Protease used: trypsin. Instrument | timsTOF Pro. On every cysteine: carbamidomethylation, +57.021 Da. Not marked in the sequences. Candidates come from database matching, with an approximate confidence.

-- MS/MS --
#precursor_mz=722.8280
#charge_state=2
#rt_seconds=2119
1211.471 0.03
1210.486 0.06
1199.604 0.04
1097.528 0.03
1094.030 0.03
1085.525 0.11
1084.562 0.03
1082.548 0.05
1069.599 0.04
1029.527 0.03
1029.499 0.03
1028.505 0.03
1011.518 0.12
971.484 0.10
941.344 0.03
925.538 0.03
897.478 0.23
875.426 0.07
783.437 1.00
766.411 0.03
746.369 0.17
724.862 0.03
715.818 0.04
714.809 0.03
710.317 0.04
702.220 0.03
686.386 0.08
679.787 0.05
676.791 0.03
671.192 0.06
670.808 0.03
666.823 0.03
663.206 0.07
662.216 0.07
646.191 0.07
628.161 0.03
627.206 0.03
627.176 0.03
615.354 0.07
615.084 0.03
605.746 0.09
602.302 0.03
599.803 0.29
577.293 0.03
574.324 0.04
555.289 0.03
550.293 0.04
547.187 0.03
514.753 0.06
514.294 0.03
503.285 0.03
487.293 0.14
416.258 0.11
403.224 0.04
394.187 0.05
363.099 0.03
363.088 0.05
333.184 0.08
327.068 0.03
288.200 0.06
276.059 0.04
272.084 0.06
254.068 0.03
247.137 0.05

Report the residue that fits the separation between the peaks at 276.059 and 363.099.
It works out to 87.040, which fits serine (S) (residue mass 87.032).

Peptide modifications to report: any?
Modifications to report: none.

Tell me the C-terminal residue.
The residue is arginine (R).

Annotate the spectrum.
y2: 288.20
y3: 416.26
y4: 487.29
y5: 615.35
y6: 686.39
y7: 783.44
y8: 897.48
y9: 1011.52
y10: 1082.55
b2: 276.06
b3: 363.10
b6: 662.22
y7-17: 766.41
b9-17: 941.34

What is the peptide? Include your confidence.
  DCSANNPAQAQLR, probability 99%